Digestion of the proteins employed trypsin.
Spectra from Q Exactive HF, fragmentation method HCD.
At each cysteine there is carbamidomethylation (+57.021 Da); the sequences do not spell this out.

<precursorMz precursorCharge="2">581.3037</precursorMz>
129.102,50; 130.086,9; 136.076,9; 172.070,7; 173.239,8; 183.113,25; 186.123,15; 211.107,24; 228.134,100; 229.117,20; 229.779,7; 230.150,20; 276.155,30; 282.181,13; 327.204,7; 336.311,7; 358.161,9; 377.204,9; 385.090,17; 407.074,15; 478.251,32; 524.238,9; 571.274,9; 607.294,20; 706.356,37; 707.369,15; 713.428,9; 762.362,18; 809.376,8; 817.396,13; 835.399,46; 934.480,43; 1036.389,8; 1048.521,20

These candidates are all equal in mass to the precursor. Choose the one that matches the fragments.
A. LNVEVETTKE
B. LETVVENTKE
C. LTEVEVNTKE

A (LNVEVETTKE). b and y ions with a match: 10 for A, 3 for B and 3 for C.

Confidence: confident
Peak labels: b2 = 228.134, y7 = 835.399, y8 = 934.480, y6 = 706.356, y4 = 478.251, y2 = 276.155, b2-NH3 = 211.107, int TK = 230.150, y9 = 1048.521, y5 = 607.294, int VE = 229.117, y7-H2O = 817.396, y3 = 377.204, int EVE = 358.161, b3 = 327.204